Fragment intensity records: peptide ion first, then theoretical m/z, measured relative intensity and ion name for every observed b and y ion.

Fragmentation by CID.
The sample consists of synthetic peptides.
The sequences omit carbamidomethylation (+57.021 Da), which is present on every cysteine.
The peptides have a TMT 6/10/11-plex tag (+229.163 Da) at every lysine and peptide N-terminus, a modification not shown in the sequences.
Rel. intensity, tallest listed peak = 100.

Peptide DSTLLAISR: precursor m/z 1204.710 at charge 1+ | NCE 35
533.28 4 b(3)
559.36 1 y(5)
646.36 10 b(4)
672.44 2 y(6)
759.45 18 b(5)
773.49 2 y(7)
830.48 30 b(6)
860.52 100 y(8)
943.57 19 b(7)
1030.60 16 b(8)

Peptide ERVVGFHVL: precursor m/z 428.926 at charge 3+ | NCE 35
231.17 3 y(2)
385.74 16 b(5)(2+)
459.27 7 b(6)(2+)
527.80 100 b(7)(2+)
577.34 9 b(8)(2+)

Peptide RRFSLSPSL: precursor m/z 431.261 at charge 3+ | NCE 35
132.10 5 y(1)
219.13 1 y(2)
316.19 8 y(3)
445.28 2 b(5)(2+)
488.80 20 b(6)(2+)
537.32 1 b(7)(2+)
580.84 100 b(8)(2+)

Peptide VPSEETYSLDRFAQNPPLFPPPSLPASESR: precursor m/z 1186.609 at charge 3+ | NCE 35
520.77 2 y(10)(2+)
569.30 2 y(11)(2+)
642.37 1 b(4)
646.32 2 y(6)
753.89 1 b(11)(2+)
759.40 1 y(7)
771.41 1 b(5)
796.43 6 y(15)(2+)
943.48 4 y(9)
983.99 8 b(15)(2+)
1032.52 3 b(16)(2+)
1035.52 2 b(7)
1040.54 5 y(10)
1081.04 1 b(17)(2+)
1104.58 18 y(20)(2+)
1122.55 6 b(8)
1137.59 36 y(11)
1162.10 4 y(21)(2+)
1211.12 10 b(19)(2+)
1262.15 1 y(23)(2+)
1284.66 5 y(12)
1350.66 8 b(10)
1394.21 6 y(25)(2+)
1400.21 1 b(23)(2+)
1456.76 2 b(24)(2+)
1458.73 4 y(26)(2+)
1494.80 4 y(14)
1591.85 9 y(15)
1615.29 100 y(29)(2+)
1648.84 2 b(28)(2+)
1692.35 2 b(29)(2+)
1705.89 2 y(16)
1852.93 1 b(14)
1966.97 4 b(15)

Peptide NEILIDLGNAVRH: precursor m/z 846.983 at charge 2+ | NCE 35
344.21 5 b(1)
473.26 22 b(2)
586.34 20 b(3)
610.86 7 y(11)(2+)
653.35 7 y(6)
699.42 22 b(4)
766.43 88 y(7)
769.45 66 b(12)(2+)
812.51 17 b(5)
881.46 15 y(8)
927.53 100 b(6)
994.54 12 y(9)
1040.62 5 b(7)
1097.64 2 b(8)
1107.63 17 y(10)
1211.68 2 b(9)
1220.71 12 y(11)
1282.72 5 b(10)
1349.75 2 y(12)
1381.79 5 b(11)
1537.89 7 b(12)

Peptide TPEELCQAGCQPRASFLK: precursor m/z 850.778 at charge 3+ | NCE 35
331.22 13 b(1)
376.28 6 y(1)
489.36 3 y(2)
524.33 3 y(7)(2+)
557.31 4 b(3)
588.36 2 y(8)(2+)
636.43 3 y(3)
668.37 1 y(9)(2+)
686.36 6 b(4)
696.88 6 y(10)(2+)
723.46 3 y(4)
732.40 3 y(11)(2+)
794.50 5 y(5)
796.43 10 y(12)(2+)
799.44 7 b(5)
876.45 12 y(13)(2+)
878.92 2 b(13)(2+)
932.99 14 y(14)(2+)
957.95 1 b(15)(2+)
959.47 3 b(6)
997.51 12 y(15)(2+)
1031.49 6 b(16)(2+)
1047.65 2 y(7)
1062.03 1 y(16)(2+)
1087.53 5 b(7)
1110.56 100 y(17)(2+)
1158.57 3 b(8)
1175.71 3 y(8)
1215.59 2 b(9)
1375.62 2 b(10)
1392.76 1 y(10)
1503.68 2 b(11)